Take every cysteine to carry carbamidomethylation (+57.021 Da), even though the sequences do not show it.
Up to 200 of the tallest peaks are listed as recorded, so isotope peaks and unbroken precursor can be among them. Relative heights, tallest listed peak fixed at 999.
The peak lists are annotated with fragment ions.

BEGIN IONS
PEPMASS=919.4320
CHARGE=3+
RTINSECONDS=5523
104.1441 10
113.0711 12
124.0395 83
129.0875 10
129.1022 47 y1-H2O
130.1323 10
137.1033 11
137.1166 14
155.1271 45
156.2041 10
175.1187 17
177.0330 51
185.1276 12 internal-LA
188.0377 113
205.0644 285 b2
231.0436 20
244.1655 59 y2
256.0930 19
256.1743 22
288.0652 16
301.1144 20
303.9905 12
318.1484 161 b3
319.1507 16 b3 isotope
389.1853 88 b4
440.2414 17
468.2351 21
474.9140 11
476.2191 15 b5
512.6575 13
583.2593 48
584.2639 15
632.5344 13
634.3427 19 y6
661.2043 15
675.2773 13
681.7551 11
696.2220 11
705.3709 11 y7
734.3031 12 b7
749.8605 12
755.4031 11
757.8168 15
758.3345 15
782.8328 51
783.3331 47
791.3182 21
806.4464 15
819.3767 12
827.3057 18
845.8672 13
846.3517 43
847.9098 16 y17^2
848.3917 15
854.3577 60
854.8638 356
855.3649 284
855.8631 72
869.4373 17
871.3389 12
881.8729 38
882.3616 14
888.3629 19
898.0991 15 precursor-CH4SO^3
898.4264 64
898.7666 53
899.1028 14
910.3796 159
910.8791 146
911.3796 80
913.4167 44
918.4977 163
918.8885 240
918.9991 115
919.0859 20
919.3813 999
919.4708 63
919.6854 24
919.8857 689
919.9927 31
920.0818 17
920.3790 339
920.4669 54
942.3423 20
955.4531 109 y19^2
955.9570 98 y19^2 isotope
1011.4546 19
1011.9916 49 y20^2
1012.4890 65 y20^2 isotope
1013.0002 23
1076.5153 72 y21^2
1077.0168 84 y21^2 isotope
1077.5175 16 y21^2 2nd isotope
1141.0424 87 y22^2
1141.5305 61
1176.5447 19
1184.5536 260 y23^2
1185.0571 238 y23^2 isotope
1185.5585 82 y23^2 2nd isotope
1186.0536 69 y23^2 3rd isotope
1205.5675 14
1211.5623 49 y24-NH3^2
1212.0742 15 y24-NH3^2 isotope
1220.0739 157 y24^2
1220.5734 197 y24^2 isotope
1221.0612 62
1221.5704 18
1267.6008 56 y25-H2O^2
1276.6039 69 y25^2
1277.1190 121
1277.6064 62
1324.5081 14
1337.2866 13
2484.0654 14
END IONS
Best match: GM[Oxidation]LASEELSQSGGSTKDDELASTTTPK [high, 90%]
Theoretical neutral mass: 2755.2706 Da
Share of listed intensity explained: 31%
Bond coverage: 11 of 26
Protein match: Zinc finger protein 407 (ZNF407, Q9C0G0)
Residues: 814-840
Taxon: Homo sapiens
Observed mass: 2755.274 Da

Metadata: Derived from Homo sapiens. Sample details: material: cells; strain: 143B.TK- and its rho0 derivative (mixed); method: SILAC labelling, Q Exactive; silac mix: rho0 cells versus parental 143B.TK- cells. The protease used was trypsin. The technique used to fragment the peptides was HCD.